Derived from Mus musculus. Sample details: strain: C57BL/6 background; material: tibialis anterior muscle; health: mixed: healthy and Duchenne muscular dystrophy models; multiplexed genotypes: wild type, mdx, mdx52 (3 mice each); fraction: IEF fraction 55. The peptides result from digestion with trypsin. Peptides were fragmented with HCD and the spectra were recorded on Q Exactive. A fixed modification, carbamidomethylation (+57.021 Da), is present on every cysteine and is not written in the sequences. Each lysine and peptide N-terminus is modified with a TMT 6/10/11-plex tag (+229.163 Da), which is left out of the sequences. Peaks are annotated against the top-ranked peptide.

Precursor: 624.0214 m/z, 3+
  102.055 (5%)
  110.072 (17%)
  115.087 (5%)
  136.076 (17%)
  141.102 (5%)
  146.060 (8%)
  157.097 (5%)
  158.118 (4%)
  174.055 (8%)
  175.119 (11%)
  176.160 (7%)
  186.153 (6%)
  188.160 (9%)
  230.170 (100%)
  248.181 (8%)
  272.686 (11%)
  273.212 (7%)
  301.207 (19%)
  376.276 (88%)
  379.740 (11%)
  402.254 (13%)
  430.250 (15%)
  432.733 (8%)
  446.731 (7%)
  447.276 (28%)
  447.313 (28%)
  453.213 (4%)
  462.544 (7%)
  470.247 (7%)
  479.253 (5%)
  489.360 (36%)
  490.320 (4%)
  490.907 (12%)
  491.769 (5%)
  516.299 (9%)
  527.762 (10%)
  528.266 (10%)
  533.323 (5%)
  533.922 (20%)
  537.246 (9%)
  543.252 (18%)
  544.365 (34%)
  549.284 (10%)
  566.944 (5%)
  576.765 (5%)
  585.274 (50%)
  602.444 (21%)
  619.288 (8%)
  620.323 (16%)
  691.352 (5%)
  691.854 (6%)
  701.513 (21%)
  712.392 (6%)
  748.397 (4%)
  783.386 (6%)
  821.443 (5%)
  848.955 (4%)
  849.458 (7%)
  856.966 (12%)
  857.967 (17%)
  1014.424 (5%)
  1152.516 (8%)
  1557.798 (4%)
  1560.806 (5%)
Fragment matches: y1 +K = 376.276, y2 +L = 489.360, y3 +L = 602.444, y4 +V = 701.513, b1 +A = 301.207, b2 +E = 430.250, b3 +W[+3.9949] = 620.323, b4 +Y = 783.386, b5^2+ +R = 470.247, b6^2+ +D = 527.762, b7^2+ +D = 585.274, b9^2+ +VL = 691.352, y9-NH3^2+ = 712.392, b7-NH3 = 1152.516, b7-NH3^2+ = 576.765, a1 = 273.212, a2 = 402.254, imm(E) = 102.055, imm(Y) = 136.076, cleaved tag = 230.170, b6^2+ M+1 = 528.266, b9^2+ M+1 = 691.854
ID: AEW[+3.9949]YRDDVLLK [0.90]
Modified residues: oxidation to kynurenine on W3; Formula: C80[13C]8H138N18[15N]2O24; Backbone bonds with an ion: 10 of 10; Source protein: Myomesin 2 (Myom2, Q14BI5); Protein positions: 314-324; Species: Mus musculus; Order taken from the database: none